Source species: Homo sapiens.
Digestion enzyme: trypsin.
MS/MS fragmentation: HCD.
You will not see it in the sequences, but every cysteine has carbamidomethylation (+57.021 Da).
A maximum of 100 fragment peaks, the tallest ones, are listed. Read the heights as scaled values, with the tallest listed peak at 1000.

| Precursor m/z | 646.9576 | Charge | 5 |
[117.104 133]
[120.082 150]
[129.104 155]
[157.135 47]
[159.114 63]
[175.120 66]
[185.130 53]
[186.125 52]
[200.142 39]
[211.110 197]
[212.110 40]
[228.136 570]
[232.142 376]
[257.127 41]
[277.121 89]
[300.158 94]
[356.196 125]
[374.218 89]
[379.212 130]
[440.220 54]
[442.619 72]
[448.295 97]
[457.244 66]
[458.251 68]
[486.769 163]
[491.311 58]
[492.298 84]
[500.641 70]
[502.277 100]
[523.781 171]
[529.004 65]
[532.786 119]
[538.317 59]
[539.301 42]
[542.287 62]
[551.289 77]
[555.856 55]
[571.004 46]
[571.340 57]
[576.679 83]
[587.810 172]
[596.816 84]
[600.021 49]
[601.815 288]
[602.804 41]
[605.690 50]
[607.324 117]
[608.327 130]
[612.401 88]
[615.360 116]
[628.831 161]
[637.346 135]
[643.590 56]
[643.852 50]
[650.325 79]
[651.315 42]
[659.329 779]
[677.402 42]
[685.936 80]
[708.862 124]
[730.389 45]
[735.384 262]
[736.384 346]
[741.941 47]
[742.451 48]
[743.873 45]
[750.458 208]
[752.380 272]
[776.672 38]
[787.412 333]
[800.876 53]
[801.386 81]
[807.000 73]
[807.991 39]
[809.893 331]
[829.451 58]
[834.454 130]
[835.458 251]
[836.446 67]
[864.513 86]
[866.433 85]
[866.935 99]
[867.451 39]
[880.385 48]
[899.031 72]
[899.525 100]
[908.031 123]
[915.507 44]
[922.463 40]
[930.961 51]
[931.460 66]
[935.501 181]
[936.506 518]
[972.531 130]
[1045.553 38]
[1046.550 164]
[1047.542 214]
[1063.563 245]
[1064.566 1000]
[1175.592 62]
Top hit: KLERILTKQLFEIDSVDTEGKGDIQQAR
Match probability: 99%
Mods: none
Monoisotopic mass: 3229.7307 Da
Precursor error: +6.5 ppm
Matched intensity: 37%
From protein: BAG family molecular chaperone regulator 5 (BAG5, Q9UL15)
Position in protein: 41-68
Protein's organism: Homo sapiens
Measured neutral mass: 3229.752 Da
Order taken from the database: K1-Q9, Q26-A27
Matched peaks:
mz,ion
120.082,imm(F)
175.120,y1
374.218,y3
486.769,y9^2
500.641,b12^3
502.277,y4
542.287,y10-H2O^2
551.289,y10^2
555.856,b9^2
576.679,b14^3
601.815,y11^2
605.690,b15^3
612.401,b10^2
615.360,y5
650.325,y12-H2O^2
659.329,y12^2
685.936,b11^2
708.862,y13^2
730.389,y6
741.941,b12-NH3^2
743.873,y14-NH3^2
750.458,b12^2
752.380,y14^2
787.412,y7
801.386,y15-NH3^2
807.000,b13^2
809.893,y15^2
864.513,b14^2
866.433,y16^2
866.935,y16^2+i
899.031,b15-H2O^2
899.525,b15-NH3^2
908.031,b15^2
915.507,y8
930.961,y17^2
931.460,y17^2+i
972.531,y9